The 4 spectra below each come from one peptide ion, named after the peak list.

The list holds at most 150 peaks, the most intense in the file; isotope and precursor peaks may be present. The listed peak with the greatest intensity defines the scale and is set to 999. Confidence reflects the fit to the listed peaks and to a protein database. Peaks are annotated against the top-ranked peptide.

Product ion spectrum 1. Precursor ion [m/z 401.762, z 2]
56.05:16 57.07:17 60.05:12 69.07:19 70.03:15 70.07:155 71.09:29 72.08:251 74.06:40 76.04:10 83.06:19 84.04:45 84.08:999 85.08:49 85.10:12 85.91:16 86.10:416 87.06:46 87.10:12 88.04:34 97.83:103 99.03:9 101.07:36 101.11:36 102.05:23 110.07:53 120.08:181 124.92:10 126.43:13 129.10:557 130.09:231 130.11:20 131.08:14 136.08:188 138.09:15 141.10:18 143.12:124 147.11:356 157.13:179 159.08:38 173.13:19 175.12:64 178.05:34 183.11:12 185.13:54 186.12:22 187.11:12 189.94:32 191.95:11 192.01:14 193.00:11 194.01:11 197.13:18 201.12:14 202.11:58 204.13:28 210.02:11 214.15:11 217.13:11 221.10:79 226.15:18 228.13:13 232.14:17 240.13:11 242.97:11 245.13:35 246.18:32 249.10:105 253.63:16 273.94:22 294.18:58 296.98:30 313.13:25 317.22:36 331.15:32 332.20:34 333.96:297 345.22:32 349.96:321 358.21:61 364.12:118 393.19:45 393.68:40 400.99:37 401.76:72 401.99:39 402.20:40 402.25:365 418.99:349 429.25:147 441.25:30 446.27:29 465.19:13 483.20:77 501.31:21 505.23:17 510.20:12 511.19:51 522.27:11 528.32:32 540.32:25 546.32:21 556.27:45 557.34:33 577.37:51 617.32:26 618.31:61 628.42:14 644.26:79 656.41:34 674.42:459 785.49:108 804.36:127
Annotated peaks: 70.07 [immonium P] | 72.08 [immonium V] | 84.08 [immonium K-NH3] | 85.08 [immonium K-NH3 M+1] | 86.10 [immonium L/I] | 87.10 [immonium L/I M+1] | 101.11 [a1] | 120.08 [immonium F] | 129.10 [y1-H2O] | 130.09 [y1-NH3] | 130.11 [y1-H2O M+1] | 147.11 [y1] | 226.15 [b2] | 246.18 [y2] | 317.22 [y3] | 332.20 [internal-FLA] | 345.22 [a3] | 358.21 [internal-PFL] | 401.76 [precursor++] | 429.25 [internal-PFLA] | 528.32 [internal-PFLAV] | 540.32 [b5-NH3] | 557.34 [b5] | 577.37 [y5] | 628.42 [a6] | 656.41 [b6] | 674.42 [y6]
Best candidate: KPFLAVK
Confidence: 0.95

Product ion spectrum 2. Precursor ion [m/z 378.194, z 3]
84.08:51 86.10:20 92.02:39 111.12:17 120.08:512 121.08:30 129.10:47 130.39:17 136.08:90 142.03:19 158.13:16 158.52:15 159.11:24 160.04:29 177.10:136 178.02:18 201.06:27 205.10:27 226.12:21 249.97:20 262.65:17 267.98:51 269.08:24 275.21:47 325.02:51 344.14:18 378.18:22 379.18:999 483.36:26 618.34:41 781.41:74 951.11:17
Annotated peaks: 84.08 [immonium K-NH3] | 86.10 [immonium L/I] | 120.08 [immonium F] | 121.08 [immonium F M+1] | 129.10 [y1-H2O] | 136.08 [immonium Y] | 177.10 [a2] | 205.10 [b2] | 275.21 [y2] | 618.34 [y5] | 781.41 [y6]
Best candidate: FGFYDLDKK
Confidence: 0.99

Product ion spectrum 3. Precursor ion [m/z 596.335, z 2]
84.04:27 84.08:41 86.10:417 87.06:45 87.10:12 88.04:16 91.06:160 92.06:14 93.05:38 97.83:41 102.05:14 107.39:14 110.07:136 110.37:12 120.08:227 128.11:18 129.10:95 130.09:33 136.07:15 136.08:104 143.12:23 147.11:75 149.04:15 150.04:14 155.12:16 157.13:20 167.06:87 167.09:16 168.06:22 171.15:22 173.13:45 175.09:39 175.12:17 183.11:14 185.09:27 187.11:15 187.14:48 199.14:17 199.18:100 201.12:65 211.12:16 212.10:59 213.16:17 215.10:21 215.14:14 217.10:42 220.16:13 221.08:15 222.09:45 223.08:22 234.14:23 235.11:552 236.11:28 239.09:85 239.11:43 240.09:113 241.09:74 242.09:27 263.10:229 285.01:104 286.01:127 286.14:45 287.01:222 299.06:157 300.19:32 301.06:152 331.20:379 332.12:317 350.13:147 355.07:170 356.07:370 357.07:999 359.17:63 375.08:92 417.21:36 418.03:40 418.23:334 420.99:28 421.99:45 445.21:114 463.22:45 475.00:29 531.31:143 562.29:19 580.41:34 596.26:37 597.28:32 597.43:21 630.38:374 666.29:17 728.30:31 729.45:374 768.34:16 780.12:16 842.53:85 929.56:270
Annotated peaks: 84.08 [immonium K-NH3] | 86.10 [immonium L/I] | 87.10 [immonium L/I M+1] | 88.04 [a1] | 120.08 [immonium F] | 129.10 [y1-H2O] | 130.09 [y1-NH3] | 147.11 [y1] | 171.15 [internal-VV-CO] | 173.13 [internal-SL-CO] | 183.11 [internal-SL-H2O] | 185.09 [internal-SP] | 199.14 [internal-VV] | 201.12 [internal-SL] | 213.16 [internal-LV] | 234.14 [y2] | 235.11 [a2] | 236.11 [a2 M+1] | 263.10 [b2] | 300.19 [internal-SLV] | 331.20 [y3] | 332.12 [b3-H2O] | 350.13 [b3] | 418.23 [y4] | 445.21 [b4-H2O] | 463.22 [b4] | 531.31 [y5] | 562.29 [b5] | 630.38 [y6] | 729.45 [y7] | 842.53 [y8] | 929.56 [y9]
Best candidate: DFSLVVISPSK
Confidence: 0.99

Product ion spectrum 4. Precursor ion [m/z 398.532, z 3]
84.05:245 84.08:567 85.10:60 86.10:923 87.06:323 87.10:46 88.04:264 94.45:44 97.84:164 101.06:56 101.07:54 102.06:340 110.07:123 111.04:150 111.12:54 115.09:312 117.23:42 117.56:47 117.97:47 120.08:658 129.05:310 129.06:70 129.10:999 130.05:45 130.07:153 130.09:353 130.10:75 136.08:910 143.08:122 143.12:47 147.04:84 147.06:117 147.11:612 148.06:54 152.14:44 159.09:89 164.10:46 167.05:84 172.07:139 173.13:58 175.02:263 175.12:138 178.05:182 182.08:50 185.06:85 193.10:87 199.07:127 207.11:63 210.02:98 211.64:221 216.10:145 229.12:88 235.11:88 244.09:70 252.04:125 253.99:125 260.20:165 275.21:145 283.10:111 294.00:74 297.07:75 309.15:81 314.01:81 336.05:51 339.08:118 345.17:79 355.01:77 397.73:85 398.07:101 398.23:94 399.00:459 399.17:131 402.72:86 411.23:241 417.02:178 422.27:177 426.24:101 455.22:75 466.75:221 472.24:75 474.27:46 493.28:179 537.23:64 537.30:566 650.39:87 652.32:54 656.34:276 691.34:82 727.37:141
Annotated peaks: 84.05 [immonium E-H2O] | 84.08 [immonium K-NH3] | 86.10 [immonium L/I] | 87.06 [a1] | 87.10 [immonium L/I M+1] | 88.04 [immonium D] | 102.06 [immonium E] | 120.08 [immonium F] | 129.10 [y1-H2O] | 130.09 [y1-NH3] | 147.11 [y1] | 211.64 [y3++] | 216.10 [a2] | 244.09 [b2] | 275.21 [y2] | 402.72 [y7-NH3++] | 411.23 [y7++] | 422.27 [y3] | 466.75 [y8-H2O++] | 537.30 [y4] | 650.39 [y5]
Best candidate: NEEGNIDFKK
Confidence: 0.99

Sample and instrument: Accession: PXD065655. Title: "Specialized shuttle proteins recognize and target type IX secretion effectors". This one is from Flavobacterium johnsoniae. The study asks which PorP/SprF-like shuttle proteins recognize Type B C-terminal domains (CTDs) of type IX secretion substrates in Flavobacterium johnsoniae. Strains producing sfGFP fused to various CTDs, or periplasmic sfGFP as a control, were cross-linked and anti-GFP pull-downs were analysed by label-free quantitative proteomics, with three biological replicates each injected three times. Peptides were produced with trypsin as the protease. Measured on Q Exactive Plus. Multiply charged fragments may be listed at their singly charged m/z, since the data were charge-deconvoluted.